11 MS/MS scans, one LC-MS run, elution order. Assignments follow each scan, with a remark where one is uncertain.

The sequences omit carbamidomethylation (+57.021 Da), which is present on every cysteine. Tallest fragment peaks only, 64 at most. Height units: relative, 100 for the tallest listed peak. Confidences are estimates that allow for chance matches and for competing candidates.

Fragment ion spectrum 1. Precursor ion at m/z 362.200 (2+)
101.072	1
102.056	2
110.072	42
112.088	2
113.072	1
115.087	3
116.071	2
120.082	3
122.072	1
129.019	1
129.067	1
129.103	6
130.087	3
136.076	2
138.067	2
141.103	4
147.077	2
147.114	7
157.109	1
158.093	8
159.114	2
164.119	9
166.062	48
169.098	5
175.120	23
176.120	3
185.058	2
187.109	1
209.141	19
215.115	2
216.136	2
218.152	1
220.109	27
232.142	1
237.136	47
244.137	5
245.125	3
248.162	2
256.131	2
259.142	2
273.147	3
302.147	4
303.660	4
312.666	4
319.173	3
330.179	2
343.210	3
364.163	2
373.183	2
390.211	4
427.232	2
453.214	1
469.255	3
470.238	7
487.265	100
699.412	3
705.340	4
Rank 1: VHPASGR
Estimated confidence: secure, 99%
Marked peaks: 487.265 = y5 | 237.136 = b2 | 110.072 = imm(H) | 175.120 = y1 | 209.141 = a2 | 158.093 = y1-NH3 | 470.238 = y5-NH3 | 169.098 = int(PA) | 244.137 = y5++ | 390.211 = y4 | 312.666 = y6++ | 303.660 = y6-H2O++ | 141.103 = int(PA-CO) | 302.147 = y3-NH3 | 319.173 = y3 | 469.255 = y5-H2O | 112.088 = imm(R-NH3) | 215.115 = y2-NH3 | 256.131 = int(PAS) | 373.183 = y4-NH3 | 157.109 = y1-H2O | 232.142 = y2

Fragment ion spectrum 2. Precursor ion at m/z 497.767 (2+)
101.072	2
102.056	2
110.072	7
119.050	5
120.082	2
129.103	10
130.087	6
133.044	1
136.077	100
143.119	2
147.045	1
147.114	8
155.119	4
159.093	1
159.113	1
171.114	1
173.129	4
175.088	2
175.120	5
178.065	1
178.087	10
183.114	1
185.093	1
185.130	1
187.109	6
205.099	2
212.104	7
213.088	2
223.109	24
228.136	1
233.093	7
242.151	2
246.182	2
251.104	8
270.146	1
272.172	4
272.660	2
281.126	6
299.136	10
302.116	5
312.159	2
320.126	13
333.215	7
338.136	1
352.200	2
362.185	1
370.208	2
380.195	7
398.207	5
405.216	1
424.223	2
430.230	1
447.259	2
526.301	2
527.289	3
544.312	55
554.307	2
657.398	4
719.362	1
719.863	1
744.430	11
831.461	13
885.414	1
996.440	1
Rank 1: YSSIPNSVK
Estimated confidence: secure, 99%
Marked peaks: 136.077 = imm(Y) | 544.312 = y5 | 223.109 = a2 | 831.461 = y8 | 320.126 = b3-H2O | 744.430 = y7 | 299.136 = int(PNS) | 129.103 = y1-H2O | 251.104 = b2 | 147.114 = y1 | 233.093 = b2-H2O | 212.104 = int(PN) | 333.215 = y3 | 130.087 = y1-NH3 | 281.126 = int(PNS-H2O) | 187.109 = int(SV) | 398.207 = int(PNSV) | 657.398 = y6 | 527.289 = y5-NH3 | 526.301 = y5-H2O | 447.259 = y4 | 272.660 = y5++ | 246.182 = y2 | 338.136 = b3 | 159.113 = int(SV-CO) | 430.230 = y4-NH3

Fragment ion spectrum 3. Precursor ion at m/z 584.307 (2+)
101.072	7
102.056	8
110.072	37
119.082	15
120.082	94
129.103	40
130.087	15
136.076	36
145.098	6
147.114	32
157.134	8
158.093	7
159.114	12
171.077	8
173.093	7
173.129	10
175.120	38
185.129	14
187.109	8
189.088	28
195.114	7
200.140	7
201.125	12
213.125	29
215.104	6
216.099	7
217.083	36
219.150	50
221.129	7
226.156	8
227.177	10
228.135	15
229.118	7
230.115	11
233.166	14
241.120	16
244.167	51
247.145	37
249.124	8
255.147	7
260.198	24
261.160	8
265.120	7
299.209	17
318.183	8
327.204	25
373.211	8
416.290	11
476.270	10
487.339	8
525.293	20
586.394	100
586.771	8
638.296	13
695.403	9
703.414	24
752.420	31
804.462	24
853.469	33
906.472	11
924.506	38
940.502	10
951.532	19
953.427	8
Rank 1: SEFTSEAIKR
Estimated confidence: secure, 99%
Marked peaks: 120.082 = imm(F) | 175.120 = y1 | 217.083 = b2 | 189.088 = a2 | 804.462 = y7 | 703.414 = y6 | 951.532 = y8 | 476.270 = y8++ | 102.056 = imm(E) | 487.339 = y4 | 158.093 = y1-NH3

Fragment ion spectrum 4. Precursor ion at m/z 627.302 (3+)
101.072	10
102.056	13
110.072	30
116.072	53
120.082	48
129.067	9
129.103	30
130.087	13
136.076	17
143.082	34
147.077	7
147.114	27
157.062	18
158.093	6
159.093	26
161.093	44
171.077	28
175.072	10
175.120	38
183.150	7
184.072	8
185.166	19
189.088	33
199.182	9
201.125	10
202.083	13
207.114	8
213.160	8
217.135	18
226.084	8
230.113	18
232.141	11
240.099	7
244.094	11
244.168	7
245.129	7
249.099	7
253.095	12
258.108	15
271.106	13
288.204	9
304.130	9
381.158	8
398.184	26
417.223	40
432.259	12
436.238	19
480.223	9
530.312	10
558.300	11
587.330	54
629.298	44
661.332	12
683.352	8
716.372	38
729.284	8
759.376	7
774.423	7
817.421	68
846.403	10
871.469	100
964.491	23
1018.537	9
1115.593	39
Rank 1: STSSSSNNPFPLNDKER
Estimated confidence: secure, 99%
Marked peaks: 871.469 = y7 | 120.082 = imm(F) | 161.093 = a2 | 1115.593 = y9 | 175.120 = y1 | 189.088 = b2 | 171.077 = b2-H2O | 436.238 = y7++ | 258.108 = b3-H2O | 102.056 = imm(E) | 432.259 = y3 | 661.332 = y5 | 558.300 = y9++ | 846.403 = y15++ | 1018.537 = y8 | 759.376 = y13++ | 158.093 = y1-NH3

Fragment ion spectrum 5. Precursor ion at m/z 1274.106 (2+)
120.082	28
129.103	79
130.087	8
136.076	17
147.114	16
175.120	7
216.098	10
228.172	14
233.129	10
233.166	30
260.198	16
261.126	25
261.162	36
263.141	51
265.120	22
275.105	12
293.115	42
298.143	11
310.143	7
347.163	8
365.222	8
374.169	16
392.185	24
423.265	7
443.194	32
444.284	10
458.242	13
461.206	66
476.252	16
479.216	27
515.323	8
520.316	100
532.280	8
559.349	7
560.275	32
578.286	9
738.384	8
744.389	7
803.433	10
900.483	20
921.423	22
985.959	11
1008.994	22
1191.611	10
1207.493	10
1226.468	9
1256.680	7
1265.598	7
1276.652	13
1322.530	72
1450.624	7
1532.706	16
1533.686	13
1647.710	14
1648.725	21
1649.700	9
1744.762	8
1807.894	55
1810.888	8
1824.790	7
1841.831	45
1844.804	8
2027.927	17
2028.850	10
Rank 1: EYVSVKPPN[Deamidated]GESCSTYLDPYIK
Estimated confidence: favoured, 80%
Also possible: other, outside chance, 20%
Marked peaks: 520.316 = y4 | 129.103 = y1-H2O | 461.206 = b4-H2O | 263.141 = int(YV) | 1841.831 = y16 | 293.115 = b2 | 560.275 = b5-H2O | 479.216 = b4 | 261.126 = int(PY) | 392.185 = b3 | 921.423 = y16++ | 265.120 = a2 | 1648.725 = y14 isotope | 900.483 = b8 | 2027.927 = b18 | 136.076 = imm(Y) | 1532.706 = y13 | 147.114 = y1 | 374.169 = b3-H2O | 260.198 = y2 | 1647.710 = y14 | 228.172 = int(VK) | 275.105 = b2-H2O | 233.129 = int(PY-CO) | 803.433 = b7 | 578.286 = b5 | 1744.762 = y15 | 130.087 = y1-NH3 | 310.143 = int(PPN[Deamidated]) | 423.265 = y3 | 1824.790 = y16-NH3 | 1265.598 = precursor-NH3++

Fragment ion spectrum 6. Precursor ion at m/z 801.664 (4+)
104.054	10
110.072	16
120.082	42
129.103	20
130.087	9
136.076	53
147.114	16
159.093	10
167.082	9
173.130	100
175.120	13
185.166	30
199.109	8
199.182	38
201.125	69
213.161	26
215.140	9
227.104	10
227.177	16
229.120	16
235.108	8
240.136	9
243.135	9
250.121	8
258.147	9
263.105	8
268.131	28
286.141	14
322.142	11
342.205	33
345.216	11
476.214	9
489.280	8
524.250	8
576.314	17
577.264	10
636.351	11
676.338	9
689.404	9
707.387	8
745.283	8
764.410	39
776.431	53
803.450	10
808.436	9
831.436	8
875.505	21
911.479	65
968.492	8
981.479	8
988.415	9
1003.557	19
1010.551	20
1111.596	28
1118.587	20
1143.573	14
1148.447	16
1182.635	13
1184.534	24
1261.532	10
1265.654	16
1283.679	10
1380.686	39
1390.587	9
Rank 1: SLVTDLAAANHFTPDHLQKPENWEIVEK via the M+1 peak
Estimated confidence: uncertain, 55%
Also possible: other, uncertain, 45%
Marked peaks: 173.130 = a2 | 201.125 = b2 | 120.082 = imm(F) | 342.205 = int(EIV) | 129.103 = y1-H2O | 110.072 = imm(H) | 147.114 = y1 | 1143.573 = y9 | 159.093 = imm(W) | 258.147 = y2-H2O | 130.087 = y1-NH3 | 968.492 = y25+++

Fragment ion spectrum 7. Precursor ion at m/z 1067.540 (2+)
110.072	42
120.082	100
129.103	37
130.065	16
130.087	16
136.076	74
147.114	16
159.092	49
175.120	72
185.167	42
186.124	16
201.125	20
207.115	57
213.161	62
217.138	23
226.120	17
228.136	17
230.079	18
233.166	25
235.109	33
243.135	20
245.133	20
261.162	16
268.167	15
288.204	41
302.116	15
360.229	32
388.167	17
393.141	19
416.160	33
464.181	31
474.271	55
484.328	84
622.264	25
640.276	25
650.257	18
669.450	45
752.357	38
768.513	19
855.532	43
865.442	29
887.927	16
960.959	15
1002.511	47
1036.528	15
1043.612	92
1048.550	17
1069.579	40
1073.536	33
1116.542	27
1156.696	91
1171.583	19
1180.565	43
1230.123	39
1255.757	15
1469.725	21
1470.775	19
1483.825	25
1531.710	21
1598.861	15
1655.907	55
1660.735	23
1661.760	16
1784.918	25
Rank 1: VLFLEDDDIAHIYDGELR via the M+1 peak
Estimated confidence: secure, 99%
Marked peaks: 120.082 = imm(F) | 136.076 = imm(Y) | 175.120 = y1 | 213.161 = b2 | 474.271 = y4 | 1002.511 = y8 | 185.167 = a2 | 110.072 = imm(H) | 288.204 = y2 | 752.357 = y6 | 1073.536 = y9 | 360.229 = b3 | 865.442 = y7 | 1660.735 = y14 | 1531.710 = y13 | 960.959 = y16++

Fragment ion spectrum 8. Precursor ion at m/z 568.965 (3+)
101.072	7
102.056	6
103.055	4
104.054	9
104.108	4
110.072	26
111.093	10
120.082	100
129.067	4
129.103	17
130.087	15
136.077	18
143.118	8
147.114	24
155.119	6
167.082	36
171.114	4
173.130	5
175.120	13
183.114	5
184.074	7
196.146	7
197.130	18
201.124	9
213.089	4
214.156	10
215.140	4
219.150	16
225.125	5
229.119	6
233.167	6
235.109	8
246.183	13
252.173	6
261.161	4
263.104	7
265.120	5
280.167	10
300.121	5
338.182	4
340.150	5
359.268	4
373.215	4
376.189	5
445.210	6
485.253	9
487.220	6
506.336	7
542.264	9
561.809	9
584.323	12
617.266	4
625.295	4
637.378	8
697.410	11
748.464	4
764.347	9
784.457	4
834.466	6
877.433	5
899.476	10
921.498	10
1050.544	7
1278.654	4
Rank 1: VFPDSLTHMVAEMVK via the M+1 peak
Estimated confidence: uncertain, 40%
Also possible: KKSGQLSETNDQELK, outside chance, 10%; other, uncertain, 50%
Different peptides fit this precursor.
Marked peaks (top candidate): 120.082 = imm(F) | 110.072 = imm(H) | 147.114 = y1 | 129.103 = y1-H2O | 219.150 = a2 | 130.087 = y1-NH3 | 246.183 = y2 | 104.054 = imm(M) | 102.056 = imm(E) | 300.121 = int(PDS)

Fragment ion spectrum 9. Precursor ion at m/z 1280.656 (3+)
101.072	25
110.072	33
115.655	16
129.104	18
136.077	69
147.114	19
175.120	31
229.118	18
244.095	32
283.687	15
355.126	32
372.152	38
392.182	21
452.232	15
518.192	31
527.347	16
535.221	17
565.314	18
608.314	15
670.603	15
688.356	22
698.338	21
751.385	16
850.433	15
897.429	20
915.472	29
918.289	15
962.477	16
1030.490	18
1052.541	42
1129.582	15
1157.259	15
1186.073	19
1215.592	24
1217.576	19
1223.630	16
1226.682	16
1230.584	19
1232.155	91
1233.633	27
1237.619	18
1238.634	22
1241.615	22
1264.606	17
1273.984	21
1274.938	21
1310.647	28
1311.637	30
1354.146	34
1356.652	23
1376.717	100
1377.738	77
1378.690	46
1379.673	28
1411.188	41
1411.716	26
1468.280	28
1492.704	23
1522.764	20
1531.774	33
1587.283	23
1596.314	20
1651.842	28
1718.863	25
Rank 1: QDQYLQQLISPEKDVEGLNFLYYHNLYHNVR via the M+3 peak
Estimated confidence: uncertain, 60%
Also possible: QDQYLQQLISPEKDVEGLN[Deamidated]FLYYHNLYHNVR via the M+2 peak, outside chance, 25%; other, outside chance, 15%
The 1 Da shift has two readings: isotope or deamidation.
Marked peaks (top candidate): 136.077 = imm(Y) | 1378.690 = y10 | 1052.541 = y8 | 372.152 = b3 | 1354.146 = y22++ | 110.072 = imm(H) | 244.095 = b2 | 355.126 = b3-NH3 | 518.192 = b4-NH3 | 175.120 = y1 | 1311.637 = b22++ | 915.472 = y7 | 1651.842 = y27++ | 1310.647 = y21++ | 101.072 = a1 | 1215.592 = y9 | 688.356 = y5 | 698.338 = int(PEKDVE) | 1273.984 = precursor-NH3+++ | 1522.764 = y25-NH3++ | 535.221 = b4 | 608.314 = y9++

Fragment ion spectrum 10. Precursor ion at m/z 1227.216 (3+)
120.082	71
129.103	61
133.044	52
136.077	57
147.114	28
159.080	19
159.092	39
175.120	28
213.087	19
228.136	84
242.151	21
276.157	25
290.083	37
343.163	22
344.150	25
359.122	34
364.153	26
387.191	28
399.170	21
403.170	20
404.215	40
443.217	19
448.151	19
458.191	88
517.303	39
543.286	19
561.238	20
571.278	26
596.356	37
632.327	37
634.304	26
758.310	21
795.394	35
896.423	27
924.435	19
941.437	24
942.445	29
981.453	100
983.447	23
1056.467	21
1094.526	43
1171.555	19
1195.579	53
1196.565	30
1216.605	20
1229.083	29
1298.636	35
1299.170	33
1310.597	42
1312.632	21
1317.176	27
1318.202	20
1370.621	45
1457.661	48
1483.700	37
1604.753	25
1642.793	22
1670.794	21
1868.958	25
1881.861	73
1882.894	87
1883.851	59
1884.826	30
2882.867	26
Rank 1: ASCELTKPFSGWDYNCGTFFDTLGEYDIQEK via the M+1 peak
Estimated confidence: probable, 95%
Marked peaks: 981.453 = y8 | 120.082 = imm(F) | 129.103 = y1-H2O | 136.077 = imm(Y) | 1195.579 = y10 | 133.044 = imm(C(cam)) | 1457.661 = y12 | 1094.526 = y9 | 1310.597 = y11 | 404.215 = y3 | 159.092 = imm(W) | 517.303 = y4 | 632.327 = y5 | 795.394 = y6 | 387.191 = y3-NH3 | 147.114 = y1 | 364.153 = int(FDT) | 1604.753 = y13 | 276.157 = y2 | 561.238 = b5 | 924.435 = y7 | 448.151 = b4

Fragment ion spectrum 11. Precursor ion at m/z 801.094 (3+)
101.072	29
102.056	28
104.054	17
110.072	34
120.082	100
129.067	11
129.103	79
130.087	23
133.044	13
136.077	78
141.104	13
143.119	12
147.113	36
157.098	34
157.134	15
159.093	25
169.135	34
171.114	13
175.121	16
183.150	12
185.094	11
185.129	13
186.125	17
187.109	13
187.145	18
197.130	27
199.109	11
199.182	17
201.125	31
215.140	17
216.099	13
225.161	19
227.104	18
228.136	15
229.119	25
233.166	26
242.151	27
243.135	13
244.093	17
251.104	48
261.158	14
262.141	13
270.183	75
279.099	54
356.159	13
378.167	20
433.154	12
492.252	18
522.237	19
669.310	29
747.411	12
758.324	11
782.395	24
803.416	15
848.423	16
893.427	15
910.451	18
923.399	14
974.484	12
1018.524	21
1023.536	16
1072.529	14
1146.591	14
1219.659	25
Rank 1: GVLIPETTEEALQGLNEIMVDK via the M+2 peak
Estimated confidence: probable, 90%
Marked peaks: 129.103 = a2 | 270.183 = b3 | 147.113 = y1 | 157.098 = b2 | 101.072 = imm(Q) | 102.056 = imm(E) | 130.087 = y1-NH3 | 1018.524 = y9 | 492.252 = y4 | 104.054 = imm(M) | 848.423 = y7 | 1146.591 = y10 | 262.141 = y2

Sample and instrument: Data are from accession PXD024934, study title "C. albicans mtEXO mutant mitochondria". The sample under study is from Candida albicans. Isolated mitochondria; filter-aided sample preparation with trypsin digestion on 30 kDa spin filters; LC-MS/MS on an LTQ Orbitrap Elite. Conditions of this sample: material: isolated mitochondria; extract: FASP trypsin digest. The protease here was trypsin. MS/MS on LTQ Orbitrap Elite, fragmentation by HCD.